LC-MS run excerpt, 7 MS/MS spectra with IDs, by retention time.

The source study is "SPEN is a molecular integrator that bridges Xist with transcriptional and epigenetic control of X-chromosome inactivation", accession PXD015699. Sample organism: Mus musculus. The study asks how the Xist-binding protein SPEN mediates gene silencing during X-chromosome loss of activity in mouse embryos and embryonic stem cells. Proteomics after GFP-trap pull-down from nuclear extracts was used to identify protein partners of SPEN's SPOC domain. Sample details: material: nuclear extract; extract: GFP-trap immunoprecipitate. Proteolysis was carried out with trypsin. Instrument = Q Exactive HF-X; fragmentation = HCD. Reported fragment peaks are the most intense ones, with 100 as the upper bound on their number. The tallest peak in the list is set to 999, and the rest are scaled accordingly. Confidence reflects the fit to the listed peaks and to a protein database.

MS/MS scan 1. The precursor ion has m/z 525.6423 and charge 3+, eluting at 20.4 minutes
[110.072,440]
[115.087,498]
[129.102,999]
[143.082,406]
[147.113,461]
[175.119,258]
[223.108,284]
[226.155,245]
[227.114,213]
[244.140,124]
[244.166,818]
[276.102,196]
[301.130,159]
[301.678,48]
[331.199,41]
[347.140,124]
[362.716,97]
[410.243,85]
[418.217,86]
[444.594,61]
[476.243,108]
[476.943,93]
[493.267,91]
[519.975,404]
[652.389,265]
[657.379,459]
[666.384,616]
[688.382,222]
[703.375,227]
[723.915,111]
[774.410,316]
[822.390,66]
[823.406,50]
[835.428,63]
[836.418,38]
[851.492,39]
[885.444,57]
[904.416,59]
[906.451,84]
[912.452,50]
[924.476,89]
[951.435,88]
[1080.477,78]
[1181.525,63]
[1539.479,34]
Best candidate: SRPQVRPKPTPSPK - 90%
Ion assignments:
129.102 y1-H2O
147.113 y1
226.155 y2-H2O
227.114 b2-NH3
244.140 b2
244.166 y2
331.199 y3
362.716 b6^2
410.243 y4-H2O
519.975 p-NH3^3
657.379 b12-H2O^2
666.384 b12^2
851.492 y8

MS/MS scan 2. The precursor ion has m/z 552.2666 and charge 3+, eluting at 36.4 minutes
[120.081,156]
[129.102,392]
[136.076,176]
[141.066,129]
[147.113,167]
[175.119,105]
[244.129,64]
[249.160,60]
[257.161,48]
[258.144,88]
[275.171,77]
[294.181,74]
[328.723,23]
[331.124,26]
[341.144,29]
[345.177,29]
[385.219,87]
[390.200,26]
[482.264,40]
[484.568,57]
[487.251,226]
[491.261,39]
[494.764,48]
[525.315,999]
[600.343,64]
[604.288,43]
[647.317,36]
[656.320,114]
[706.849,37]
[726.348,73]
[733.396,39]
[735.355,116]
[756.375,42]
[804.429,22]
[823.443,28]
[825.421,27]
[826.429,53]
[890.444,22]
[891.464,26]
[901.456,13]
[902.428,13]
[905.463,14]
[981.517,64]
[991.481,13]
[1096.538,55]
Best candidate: GGAGTSQDGTTKNWFK - 99%
Ion assignments:
120.081 F immonium
129.102 y1-H2O
147.113 y1
294.181 y2
331.124 int(SQD)
491.261 y8^2
604.288 y10-NH3^2
647.317 y11-H2O^2
656.320 y11^2
706.849 y12^2
726.348 y13-H2O^2
735.355 y13^2
823.443 y6
981.517 y8
1096.538 y9

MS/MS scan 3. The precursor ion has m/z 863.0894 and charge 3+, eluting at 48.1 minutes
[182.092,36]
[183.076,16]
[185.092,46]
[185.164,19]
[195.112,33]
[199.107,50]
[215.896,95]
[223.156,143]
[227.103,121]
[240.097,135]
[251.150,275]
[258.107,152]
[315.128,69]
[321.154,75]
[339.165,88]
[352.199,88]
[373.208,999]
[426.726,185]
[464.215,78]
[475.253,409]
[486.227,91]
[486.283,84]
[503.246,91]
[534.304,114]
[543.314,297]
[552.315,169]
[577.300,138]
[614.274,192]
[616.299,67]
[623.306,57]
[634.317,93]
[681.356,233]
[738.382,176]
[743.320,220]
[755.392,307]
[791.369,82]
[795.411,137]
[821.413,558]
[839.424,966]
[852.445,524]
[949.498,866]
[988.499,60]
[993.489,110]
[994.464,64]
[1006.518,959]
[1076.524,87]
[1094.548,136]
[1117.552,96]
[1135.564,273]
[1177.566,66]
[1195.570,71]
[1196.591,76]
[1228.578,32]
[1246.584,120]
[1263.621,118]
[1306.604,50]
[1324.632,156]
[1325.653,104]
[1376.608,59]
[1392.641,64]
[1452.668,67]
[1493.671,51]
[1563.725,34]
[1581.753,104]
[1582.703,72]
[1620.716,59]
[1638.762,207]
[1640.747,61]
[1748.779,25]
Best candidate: HLTTVEGTPGTTEQEGPPPDGLPEK - 99%
Ion assignments:
195.112 int(PP)
199.107 int(TP)
223.156 a2
227.103 int(PE)
240.097 int(EQ-H2O)
251.150 b2
258.107 int(EQ)
315.128 int(QEG)
352.199 b3
373.208 y3
426.726 y8^2
464.215 int(PPPDG)
475.253 y9^2
534.304 b5-H2O
543.314 y5
552.315 b5
577.300 int(PPPDGL)
614.274 int(PGTTEQ)
623.306 y12-H2O^2
681.356 b6
738.382 b7
755.392 y7
791.369 b15^2
821.413 b8-H2O
839.424 b8
852.445 y8
949.498 y9
988.499 y10-H2O
993.489 b10
1006.518 y10
1094.548 b11
1117.552 y11-H2O
1135.564 y11
1246.584 y12-NH3
1263.621 y12
1324.632 b13
1563.725 b15-H2O
1581.753 b15
1638.762 b16

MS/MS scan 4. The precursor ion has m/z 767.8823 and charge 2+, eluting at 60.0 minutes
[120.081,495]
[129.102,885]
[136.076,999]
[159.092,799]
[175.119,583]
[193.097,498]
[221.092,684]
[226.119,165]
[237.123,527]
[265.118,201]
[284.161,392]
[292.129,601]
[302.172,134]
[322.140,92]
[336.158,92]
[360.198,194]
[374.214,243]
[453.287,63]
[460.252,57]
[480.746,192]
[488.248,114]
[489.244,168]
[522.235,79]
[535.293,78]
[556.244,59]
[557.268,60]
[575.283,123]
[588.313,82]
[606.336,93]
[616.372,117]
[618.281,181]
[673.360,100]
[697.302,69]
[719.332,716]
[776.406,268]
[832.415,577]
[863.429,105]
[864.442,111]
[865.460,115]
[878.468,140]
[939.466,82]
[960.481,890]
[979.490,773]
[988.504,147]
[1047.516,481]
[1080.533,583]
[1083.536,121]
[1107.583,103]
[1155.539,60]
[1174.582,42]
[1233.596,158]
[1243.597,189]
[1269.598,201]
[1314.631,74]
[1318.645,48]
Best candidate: TSLWSPGAEAGTMVK - 90%
Ion assignments:
129.102 y1-H2O
159.092 W immonium
226.119 int(PGA)
284.161 b3-H2O
302.172 b3
360.198 y3-NH3
480.746 y10^2
488.248 b4
535.293 y5
557.268 b5-H2O
575.283 b5
588.313 y6-H2O
606.336 y6
863.429 y9
960.481 y10
1047.516 y11
1233.596 y12

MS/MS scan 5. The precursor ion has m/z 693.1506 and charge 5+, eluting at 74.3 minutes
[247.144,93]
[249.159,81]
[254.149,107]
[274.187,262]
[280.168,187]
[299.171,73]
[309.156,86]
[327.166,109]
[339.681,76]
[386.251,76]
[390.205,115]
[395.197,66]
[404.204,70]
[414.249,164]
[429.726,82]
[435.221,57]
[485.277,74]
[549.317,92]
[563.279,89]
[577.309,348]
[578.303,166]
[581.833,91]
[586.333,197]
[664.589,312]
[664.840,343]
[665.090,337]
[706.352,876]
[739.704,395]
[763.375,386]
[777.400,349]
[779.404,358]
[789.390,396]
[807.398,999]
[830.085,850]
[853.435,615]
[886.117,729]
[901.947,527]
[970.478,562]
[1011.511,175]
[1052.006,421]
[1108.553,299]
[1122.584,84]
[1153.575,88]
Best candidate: SRGIYETPAGTILYHAHLDIEAFTMDREVR - 90%
Ion assignments:
274.187 y2
280.168 y4^2
327.166 int(TPAG)
386.251 a4
395.197 b7-H2O^2
404.204 b7^2
414.249 b4
549.317 a5
577.309 b5
706.352 b6
779.404 a7
789.390 b7-H2O
807.398 b7
853.435 y22^3
901.947 y15^2
970.478 y16^2
1052.006 y17^2
1108.553 y18^2

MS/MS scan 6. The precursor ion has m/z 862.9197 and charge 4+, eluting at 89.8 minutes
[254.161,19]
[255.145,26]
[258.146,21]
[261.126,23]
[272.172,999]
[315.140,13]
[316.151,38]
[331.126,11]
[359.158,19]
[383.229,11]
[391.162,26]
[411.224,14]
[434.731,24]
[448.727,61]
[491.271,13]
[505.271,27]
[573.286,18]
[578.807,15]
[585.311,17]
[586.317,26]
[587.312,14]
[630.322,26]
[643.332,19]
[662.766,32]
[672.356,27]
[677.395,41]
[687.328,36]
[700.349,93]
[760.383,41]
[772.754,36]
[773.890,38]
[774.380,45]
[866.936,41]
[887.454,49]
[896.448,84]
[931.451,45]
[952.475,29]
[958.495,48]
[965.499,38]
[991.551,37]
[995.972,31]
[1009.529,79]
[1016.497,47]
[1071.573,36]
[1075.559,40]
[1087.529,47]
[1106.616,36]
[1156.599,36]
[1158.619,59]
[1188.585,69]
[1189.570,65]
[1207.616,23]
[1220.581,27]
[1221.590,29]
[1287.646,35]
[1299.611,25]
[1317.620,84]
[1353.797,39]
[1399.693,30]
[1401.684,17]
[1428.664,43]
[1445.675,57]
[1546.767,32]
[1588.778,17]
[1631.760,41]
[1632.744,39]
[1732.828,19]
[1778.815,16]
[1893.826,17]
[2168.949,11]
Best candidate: LDSLKDSHIFQDFWQETAESLNTLDKDPR - 99%
Ion assignments:
254.161 y2-H2O
255.145 y2-NH3
258.146 y4^2
272.172 y2
316.151 b3
359.158 int(QET)
391.162 int(FQD)
411.224 b4-H2O
448.727 b8^2
505.271 b9^2
578.807 b10^2
630.322 y5
672.356 b6
700.349 b12^2
773.890 b13^2
866.936 b14^2
896.448 b8
958.495 y8
1009.529 b9
1016.497 y17-H2O^2
1071.573 y9
1156.599 b10
1158.619 y10
1189.570 b20^2
1220.581 y20^2
1287.646 y11
1399.693 b12
1401.684 b24-NH3^2
1546.767 b13
1588.778 y14
1732.828 b14

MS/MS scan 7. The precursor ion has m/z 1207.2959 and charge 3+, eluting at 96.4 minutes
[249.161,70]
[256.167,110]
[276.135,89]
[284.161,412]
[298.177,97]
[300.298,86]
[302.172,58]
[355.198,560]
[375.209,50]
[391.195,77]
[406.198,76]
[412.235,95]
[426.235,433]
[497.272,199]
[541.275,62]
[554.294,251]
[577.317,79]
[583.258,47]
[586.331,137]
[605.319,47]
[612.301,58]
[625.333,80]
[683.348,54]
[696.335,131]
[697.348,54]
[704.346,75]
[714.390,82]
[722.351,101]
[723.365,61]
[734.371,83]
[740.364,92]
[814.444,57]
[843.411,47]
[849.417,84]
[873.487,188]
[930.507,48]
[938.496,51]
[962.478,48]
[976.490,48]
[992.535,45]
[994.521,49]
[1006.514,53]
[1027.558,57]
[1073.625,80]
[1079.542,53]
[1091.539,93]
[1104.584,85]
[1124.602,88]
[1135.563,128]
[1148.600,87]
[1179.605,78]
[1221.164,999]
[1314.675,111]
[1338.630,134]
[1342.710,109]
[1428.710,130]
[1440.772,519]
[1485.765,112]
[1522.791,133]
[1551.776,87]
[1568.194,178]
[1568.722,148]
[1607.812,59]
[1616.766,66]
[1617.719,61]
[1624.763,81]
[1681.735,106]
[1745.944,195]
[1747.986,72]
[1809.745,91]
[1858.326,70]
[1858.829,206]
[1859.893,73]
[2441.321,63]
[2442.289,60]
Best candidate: TTVFQYPVGWPPMQELPPSLRAPPPGGWSVLSK - 90%
Ion assignments:
284.161 b3-H2O
298.177 int(PSL)
302.172 b3
554.294 y11-NH3^2
583.258 int(PPMQE)
722.351 b6-H2O
740.364 b6
873.487 y17^2
930.507 y9
976.490 b9-NH3
1027.558 y10
1124.602 y11
1179.605 b10
1221.164 y23^2
1342.710 y25^2
1440.772 y27^2
1745.944 y17
2441.321 y23